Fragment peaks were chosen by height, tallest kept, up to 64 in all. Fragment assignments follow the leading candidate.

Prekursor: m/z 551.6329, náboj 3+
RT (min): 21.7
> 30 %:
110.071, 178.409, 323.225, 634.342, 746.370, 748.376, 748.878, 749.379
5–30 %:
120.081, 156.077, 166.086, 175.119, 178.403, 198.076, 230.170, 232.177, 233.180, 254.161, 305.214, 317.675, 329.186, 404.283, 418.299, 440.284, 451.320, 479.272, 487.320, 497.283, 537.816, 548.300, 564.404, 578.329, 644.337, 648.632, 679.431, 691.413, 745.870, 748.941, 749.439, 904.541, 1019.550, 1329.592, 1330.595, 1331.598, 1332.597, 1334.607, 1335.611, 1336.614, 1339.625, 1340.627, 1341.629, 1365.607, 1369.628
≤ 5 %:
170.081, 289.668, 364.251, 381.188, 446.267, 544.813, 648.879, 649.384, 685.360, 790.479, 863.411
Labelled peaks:
- 156.077: y1
- 381.188: y3
- 634.342: y5
- 317.675: y5++
- 863.411: y7
- 418.299: b1
- 578.329: b2
- 691.413: b3
- 790.479: b4
- 1019.550: b6
- 479.272: internal-PRPQ
- 110.071: immonium H
- 305.214: tag ion
Top candidate: [TMTpro]-IC[Carbamidomethyl]LVNDPRPQH
Est. probability: 99%
Not ruled out: -
PTMs: a TMTpro tag on the N-terminus and carbamidomethylation on C2
Calculated monoisotopic mass: 1651.8789 Da
Precursor mass error: -1.2 ppm
Protein match: Bleomycin hydrolase (BLMH, Q13867)
Location: 268-278
Taxon: Homo sapiens
Cleavage: one end was not made by the enzyme
Residues whose order the peaks leave open: N5-D6, P7-R8, P9-Q10

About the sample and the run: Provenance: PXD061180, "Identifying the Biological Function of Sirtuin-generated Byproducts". The sample is from Homo sapiens. Sample details: strain: HCT116; material: cell lysate; extract: soluble fraction after 48-58 °C heat gradient; multiplexed treatments: water control, O-acetyl-ADP-ribose, ADP-ribose, nicotinamide, NAD, AMP (1 mM each). Protein digestion was performed with trypsin. Data were collected with HCD fragmentation on Orbitrap Fusion Lumos.